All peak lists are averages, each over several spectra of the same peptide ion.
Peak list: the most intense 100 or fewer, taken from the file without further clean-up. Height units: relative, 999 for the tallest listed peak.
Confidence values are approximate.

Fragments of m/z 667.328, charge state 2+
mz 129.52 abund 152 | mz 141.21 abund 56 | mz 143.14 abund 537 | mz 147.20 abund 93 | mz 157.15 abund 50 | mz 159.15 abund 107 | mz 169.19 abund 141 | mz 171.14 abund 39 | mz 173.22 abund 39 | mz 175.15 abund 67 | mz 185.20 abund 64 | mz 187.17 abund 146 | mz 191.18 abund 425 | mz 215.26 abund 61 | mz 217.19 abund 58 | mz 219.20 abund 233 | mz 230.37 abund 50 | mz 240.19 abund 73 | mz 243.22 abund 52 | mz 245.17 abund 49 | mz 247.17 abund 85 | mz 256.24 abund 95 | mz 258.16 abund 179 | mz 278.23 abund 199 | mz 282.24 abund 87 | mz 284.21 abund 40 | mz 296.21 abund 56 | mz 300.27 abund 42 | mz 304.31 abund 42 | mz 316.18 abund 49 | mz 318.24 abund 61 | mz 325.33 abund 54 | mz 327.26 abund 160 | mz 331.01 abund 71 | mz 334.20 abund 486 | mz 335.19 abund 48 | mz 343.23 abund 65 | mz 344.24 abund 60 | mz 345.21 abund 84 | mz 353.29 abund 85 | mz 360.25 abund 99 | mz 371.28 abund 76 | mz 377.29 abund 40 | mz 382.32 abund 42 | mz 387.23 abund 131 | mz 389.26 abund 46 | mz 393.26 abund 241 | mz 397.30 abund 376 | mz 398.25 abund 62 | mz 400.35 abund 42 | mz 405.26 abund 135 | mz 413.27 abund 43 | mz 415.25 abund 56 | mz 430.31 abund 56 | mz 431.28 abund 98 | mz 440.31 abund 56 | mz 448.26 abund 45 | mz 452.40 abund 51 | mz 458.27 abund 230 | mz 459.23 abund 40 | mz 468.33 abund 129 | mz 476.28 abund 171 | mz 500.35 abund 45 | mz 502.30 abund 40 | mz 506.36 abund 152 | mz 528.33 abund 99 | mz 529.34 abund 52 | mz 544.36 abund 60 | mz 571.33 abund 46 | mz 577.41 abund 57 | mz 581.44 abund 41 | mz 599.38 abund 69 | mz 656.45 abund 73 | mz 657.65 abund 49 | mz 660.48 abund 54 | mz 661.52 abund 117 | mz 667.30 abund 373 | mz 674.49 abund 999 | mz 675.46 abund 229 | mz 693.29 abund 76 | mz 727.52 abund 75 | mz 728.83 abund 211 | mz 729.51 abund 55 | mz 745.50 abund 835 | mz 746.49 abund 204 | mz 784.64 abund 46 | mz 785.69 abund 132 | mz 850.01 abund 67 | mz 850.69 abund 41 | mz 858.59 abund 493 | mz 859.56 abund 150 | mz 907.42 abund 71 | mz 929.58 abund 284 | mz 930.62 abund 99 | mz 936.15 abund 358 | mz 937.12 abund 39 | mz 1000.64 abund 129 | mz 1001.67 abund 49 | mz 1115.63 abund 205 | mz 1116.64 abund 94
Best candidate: SMDAAIAPAIDMK (99%)
Theoretical neutral mass: 1332.6418 Da
Explained intensity: 52%
Bonds covered: 11 of 12
Labelled peaks:
674.49: y_6
745.50: y_7
858.59: y_8
334.20: b_3
191.18: a_2
929.58: y_9
393.26: y_3
219.20: b_2
458.27: b_5-H2O
675.46: y_6 isotope
1115.63: y_11
746.49: y_7 isotope
278.23: y_2
476.28: b_5
506.36: y_4
859.56: y_8 isotope
405.26: b_4
387.23: b_4-H2O
1000.64: y_10
930.62: y_9 isotope
1116.64: y_11 isotope
147.20: y_1
727.52: y_7-H2O
656.45: y_6-H2O
577.41: y_5
660.48: b_7
316.18: b_3-H2O
1001.67: y_10 isotope
571.33: b_6-H2O
448.26: a_5
459.23: b_5-H2O isotope
377.29: a_4

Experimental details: The sample was sourced from Zea mays. Fragmentation mode: HCD. The fragment scans are low resolution (about ±0.5 m/z).